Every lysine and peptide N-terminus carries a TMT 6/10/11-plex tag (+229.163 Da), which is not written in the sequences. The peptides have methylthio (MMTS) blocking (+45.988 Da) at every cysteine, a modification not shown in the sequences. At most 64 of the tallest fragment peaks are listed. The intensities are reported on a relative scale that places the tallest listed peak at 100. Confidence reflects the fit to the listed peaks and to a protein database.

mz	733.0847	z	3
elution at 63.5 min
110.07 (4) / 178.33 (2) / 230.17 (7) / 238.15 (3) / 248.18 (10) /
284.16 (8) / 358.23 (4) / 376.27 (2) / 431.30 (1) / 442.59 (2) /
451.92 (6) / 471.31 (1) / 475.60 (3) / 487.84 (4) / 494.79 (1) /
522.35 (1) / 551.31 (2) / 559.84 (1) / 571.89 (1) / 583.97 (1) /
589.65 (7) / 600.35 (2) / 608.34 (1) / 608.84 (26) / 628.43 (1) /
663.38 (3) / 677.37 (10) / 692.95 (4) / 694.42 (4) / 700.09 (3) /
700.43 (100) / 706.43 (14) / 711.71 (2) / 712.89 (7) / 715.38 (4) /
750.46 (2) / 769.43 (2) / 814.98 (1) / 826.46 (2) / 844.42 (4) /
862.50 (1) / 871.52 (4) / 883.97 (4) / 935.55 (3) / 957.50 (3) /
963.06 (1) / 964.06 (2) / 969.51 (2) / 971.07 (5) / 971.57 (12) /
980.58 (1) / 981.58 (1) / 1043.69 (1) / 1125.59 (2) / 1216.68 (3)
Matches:
1) QLEDELVS[+79.9663]LQKK (99%)
Calculated mass: 2196.2375 Da | Mass error: -2.4 ppm | Intensity explained: 49% | Cleavages seen: 9 of 11 | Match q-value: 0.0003 | Protein's organism: Mus musculus | Precursor neutral mass: 2196.232 Da
Fragment ions:
230.17,whole tag
358.23,b1
376.27,y1
431.30,y3 2+
471.31,b2
487.84,y4 2+
522.35,y5-H3PO4 2+
571.89,y6-H3PO4 2+
600.35,b3
628.43,y7-H3PO4 2+
692.95,y8-H3PO4 2+
700.43,precursor-H3PO4 3+
715.38,b4
750.46,y9-H3PO4 2+
814.98,y10-H3PO4 2+
844.42,b5
862.50,b11-H3PO4 2+
871.52,y11-H3PO4 2+
957.50,b6
1043.69,y5-H3PO4
1125.59,b8-H3PO4

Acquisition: The sample was sourced from Mus musculus. Sample details: strain: C57BL/6J; material: quadriceps muscle; extract: TiO2 phosphopeptide enrichment (acetyl-lysine flow-through); sex: female; mixed groups: young, aged, aged + Corylin, pooled reference. Protease used: trypsin. Instrument used: Orbitrap Fusion Lumos.